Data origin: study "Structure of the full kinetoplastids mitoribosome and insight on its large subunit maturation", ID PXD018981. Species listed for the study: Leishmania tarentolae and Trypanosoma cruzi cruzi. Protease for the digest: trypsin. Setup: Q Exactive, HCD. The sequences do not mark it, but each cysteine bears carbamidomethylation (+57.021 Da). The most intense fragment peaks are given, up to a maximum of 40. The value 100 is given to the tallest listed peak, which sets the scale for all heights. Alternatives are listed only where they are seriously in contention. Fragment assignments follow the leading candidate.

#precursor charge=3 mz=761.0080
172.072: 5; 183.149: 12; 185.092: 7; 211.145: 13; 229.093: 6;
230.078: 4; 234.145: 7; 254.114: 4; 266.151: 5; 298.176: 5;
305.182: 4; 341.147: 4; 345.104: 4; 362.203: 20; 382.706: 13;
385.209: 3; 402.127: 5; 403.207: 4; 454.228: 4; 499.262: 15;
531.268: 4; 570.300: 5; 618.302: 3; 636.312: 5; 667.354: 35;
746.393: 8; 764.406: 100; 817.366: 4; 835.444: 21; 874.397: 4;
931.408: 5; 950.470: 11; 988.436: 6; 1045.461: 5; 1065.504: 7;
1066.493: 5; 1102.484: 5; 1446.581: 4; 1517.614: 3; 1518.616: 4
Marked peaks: [(234.15, "y2 +SK"), (305.18, "y3 +A"), (362.20, "y4 +G"), (499.26, "y5 +H"), (570.30, "y6 +A"), (667.35, "y7 +P"), (764.41, "y8 +P"), (382.71, "y8++"), (835.44, "y9 +A"), (950.47, "y10 +D"), (1065.50, "y11 +D"), (211.15, "b2 +LP"), (298.18, "b3 +S"), (385.21, "b4 +S"), (817.37, "b10"), (874.40, "b11 +G"), (931.41, "b12 +G"), (988.44, "b13 +G"), (1045.46, "b14 +G"), (1102.48, "b15 +G"), (1446.58, "b18 +NDD"), (1517.61, "b19 +A"), (746.39, "y8-H2O"), (454.23, "b5-H2O"), (183.15, "a2"), (172.07, "int(GN)"), (185.09, "int(PS)"), (229.09, "int(GGN)"), (230.08, "int(ND)"), (266.15, "int(APP)"), (345.10, "int(NDD)"), (402.13, "int(GNDD)"), (403.21, "int(PPAH)"), (531.27, "int(PPAHGA)"), (1518.62, "b19 M+1")]
Proposed peptide: LPSSSSSGGGGGGGGNDDAPPAHGASK
Match probability: 0.98
PTMs: none; Calculated monoisotopic mass: 2280.0003 Da; Mass error: +0.8 ppm; Share of listed intensity explained: 95%; Backbone bonds with an ion: 19 of 26; Taxon: Leishmania tarentolae